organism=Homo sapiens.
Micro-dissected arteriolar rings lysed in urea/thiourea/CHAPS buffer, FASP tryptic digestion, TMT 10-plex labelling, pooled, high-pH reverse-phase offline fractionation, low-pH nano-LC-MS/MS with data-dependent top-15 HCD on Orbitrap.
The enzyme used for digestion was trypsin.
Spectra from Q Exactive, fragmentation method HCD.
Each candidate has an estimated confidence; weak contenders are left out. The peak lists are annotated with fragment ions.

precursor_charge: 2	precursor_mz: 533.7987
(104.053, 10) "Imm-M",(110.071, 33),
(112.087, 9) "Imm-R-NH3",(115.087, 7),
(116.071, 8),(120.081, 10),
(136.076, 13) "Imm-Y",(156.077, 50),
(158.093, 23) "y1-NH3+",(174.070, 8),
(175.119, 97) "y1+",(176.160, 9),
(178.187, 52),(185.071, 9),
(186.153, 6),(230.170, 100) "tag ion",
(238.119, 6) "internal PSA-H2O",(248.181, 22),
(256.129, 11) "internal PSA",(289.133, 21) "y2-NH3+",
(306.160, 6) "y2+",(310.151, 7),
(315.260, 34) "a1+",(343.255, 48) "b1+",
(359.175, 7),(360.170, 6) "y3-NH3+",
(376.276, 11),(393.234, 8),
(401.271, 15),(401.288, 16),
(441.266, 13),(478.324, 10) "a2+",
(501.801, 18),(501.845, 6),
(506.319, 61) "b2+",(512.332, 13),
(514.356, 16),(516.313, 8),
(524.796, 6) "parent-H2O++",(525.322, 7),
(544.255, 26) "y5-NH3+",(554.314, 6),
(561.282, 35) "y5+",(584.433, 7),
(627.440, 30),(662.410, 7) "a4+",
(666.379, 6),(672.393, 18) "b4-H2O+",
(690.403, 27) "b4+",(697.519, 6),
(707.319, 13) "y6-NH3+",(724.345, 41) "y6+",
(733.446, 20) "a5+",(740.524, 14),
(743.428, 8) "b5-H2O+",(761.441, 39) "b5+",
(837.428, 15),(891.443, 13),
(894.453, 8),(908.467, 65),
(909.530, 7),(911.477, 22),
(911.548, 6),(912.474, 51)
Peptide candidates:
1) [TMT6plex]-IYPSAMR | 99%
Mods: a TMT 6/10/11-plex tag on the N-terminus
Molecular formula: C45[13C]4H80N11[15N]O12S
Calculated monoisotopic mass: 1065.5844 Da
Share of listed intensity explained: 53%
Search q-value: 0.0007
From protein: Inactive phospholipase C-like protein 1 (PLCL1, Q15111)
Position in protein: 642-648
Residues whose order the peaks leave open: P3-S4